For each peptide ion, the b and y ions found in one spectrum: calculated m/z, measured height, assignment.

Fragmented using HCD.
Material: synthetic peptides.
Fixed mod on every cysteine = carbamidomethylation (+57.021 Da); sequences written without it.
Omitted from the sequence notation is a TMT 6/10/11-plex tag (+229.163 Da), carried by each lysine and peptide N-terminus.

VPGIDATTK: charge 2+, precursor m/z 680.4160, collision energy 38
moz = 329.239 height = 100 ion = b1
moz = 376.276 height = 18 ion = y1
moz = 426.291 height = 1 ion = b2
moz = 477.323 height = 17 ion = y2
moz = 483.313 height = 4 ion = b3
moz = 516.300 height = 8 ion = y8^2
moz = 578.371 height = 15 ion = y3
moz = 596.397 height = 3 ion = b4
moz = 649.408 height = 31 ion = y4
moz = 711.424 height = 8 ion = b5
moz = 764.435 height = 13 ion = y5
moz = 782.461 height = 1 ion = b6
moz = 883.509 height = 1 ion = b7
moz = 934.541 height = 5 ion = y7
moz = 1031.593 height = 49 ion = y8

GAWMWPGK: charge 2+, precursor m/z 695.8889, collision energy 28
moz = 287.192 height = 8 ion = b1
moz = 358.229 height = 24 ion = b2
moz = 376.276 height = 8 ion = y1
moz = 433.297 height = 5 ion = y2
moz = 530.350 height = 100 ion = y3
moz = 544.308 height = 26 ion = b3
moz = 675.349 height = 55 ion = b4
moz = 716.429 height = 45 ion = y4
moz = 847.470 height = 19 ion = y5
moz = 861.428 height = 56 ion = b5
moz = 1015.502 height = 2 ion = b7
moz = 1033.549 height = 14 ion = y6
moz = 1104.586 height = 3 ion = y7

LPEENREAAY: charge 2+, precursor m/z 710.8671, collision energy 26
moz = 182.081 height = 3 ion = y1
moz = 253.118 height = 3 ion = y2
moz = 343.254 height = 61 ion = b1
moz = 484.772 height = 6 ion = b6^2
moz = 539.744 height = 3 ion = y9^2
moz = 549.293 height = 6 ion = b7^2
moz = 569.350 height = 7 ion = b3
moz = 584.812 height = 6 ion = b8^2
moz = 620.330 height = 15 ion = b9^2
moz = 698.392 height = 19 ion = b4
moz = 723.342 height = 20 ion = y6
moz = 812.435 height = 3 ion = b5
moz = 852.385 height = 7 ion = y7
moz = 981.427 height = 2 ion = y8
moz = 1078.480 height = 100 ion = y9

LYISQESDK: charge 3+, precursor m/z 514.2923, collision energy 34
moz = 289.671 height = 2 ion = y3^2
moz = 376.276 height = 37 ion = y1
moz = 491.303 height = 21 ion = y2
moz = 506.318 height = 100 ion = b2
moz = 578.335 height = 54 ion = y3
moz = 619.402 height = 26 ion = b3
moz = 706.434 height = 7 ion = b4
moz = 707.377 height = 37 ion = y4
moz = 835.436 height = 8 ion = y5
moz = 922.468 height = 6 ion = y6

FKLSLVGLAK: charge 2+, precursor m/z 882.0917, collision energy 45
moz = 376.276 height = 63 ion = y1
moz = 377.239 height = 48 ion = b1
moz = 447.313 height = 45 ion = y2
moz = 524.352 height = 13 ion = b5^2
moz = 560.397 height = 11 ion = y3
moz = 573.886 height = 6 ion = b6^2
moz = 602.397 height = 8 ion = b7^2
moz = 617.418 height = 47 ion = y4
moz = 693.976 height = 2 ion = y9^2
moz = 694.458 height = 3 ion = b9^2
moz = 716.487 height = 25 ion = y5
moz = 734.497 height = 100 ion = b2
moz = 829.571 height = 8 ion = y6
moz = 847.581 height = 54 ion = b3
moz = 916.603 height = 41 ion = y7
moz = 934.613 height = 81 ion = b4
moz = 1029.687 height = 18 ion = y8
moz = 1047.697 height = 51 ion = b5
moz = 1146.765 height = 25 ion = b6
moz = 1203.786 height = 29 ion = b7
moz = 1316.871 height = 9 ion = b8
moz = 1386.945 height = 2 ion = y9
moz = 1387.908 height = 3 ion = b9

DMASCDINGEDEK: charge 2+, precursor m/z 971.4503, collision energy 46
moz = 345.197 height = 100 ion = b1
moz = 376.276 height = 16 ion = y1
moz = 476.238 height = 38 ion = b2
moz = 505.318 height = 16 ion = y2
moz = 547.275 height = 22 ion = b3
moz = 620.345 height = 4 ion = y3
moz = 634.307 height = 9 ion = b4
moz = 794.337 height = 4 ion = b5
moz = 806.409 height = 4 ion = y5
moz = 909.364 height = 29 ion = b6
moz = 920.452 height = 2 ion = y6
moz = 1033.536 height = 1 ion = y7
moz = 1136.491 height = 1 ion = b8

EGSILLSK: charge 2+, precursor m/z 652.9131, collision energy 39
moz = 359.213 height = 85 ion = b1
moz = 376.276 height = 71 ion = y1
moz = 416.234 height = 26 ion = b2
moz = 445.300 height = 3 ion = y6^2
moz = 463.308 height = 100 ion = y2
moz = 503.266 height = 82 ion = b3
moz = 576.392 height = 67 ion = y3
moz = 616.350 height = 75 ion = b4
moz = 689.476 height = 53 ion = y4
moz = 729.434 height = 76 ion = b5
moz = 802.560 height = 14 ion = y5
moz = 842.518 height = 42 ion = b6
moz = 889.592 height = 9 ion = y6
moz = 929.551 height = 14 ion = b7
moz = 946.613 height = 32 ion = y7

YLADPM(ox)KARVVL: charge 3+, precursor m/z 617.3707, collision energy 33
moz = 393.234 height = 3 ion = b1
moz = 506.318 height = 2 ion = b2
moz = 577.355 height = 2 ion = b3
moz = 579.865 height = 100 ion = y8^2
moz = 692.382 height = 64 ion = b4

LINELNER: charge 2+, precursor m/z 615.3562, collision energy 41
moz = 175.119 height = 100 ion = y1
moz = 304.162 height = 14 ion = y2
moz = 343.254 height = 78 ion = b1
moz = 418.204 height = 9 ion = y3
moz = 456.338 height = 42 ion = b2
moz = 531.289 height = 38 ion = y4
moz = 570.381 height = 60 ion = b3
moz = 660.331 height = 10 ion = y5
moz = 699.424 height = 85 ion = b4
moz = 774.374 height = 22 ion = y6
moz = 812.508 height = 19 ion = b5
moz = 887.458 height = 34 ion = y7
moz = 926.551 height = 11 ion = b6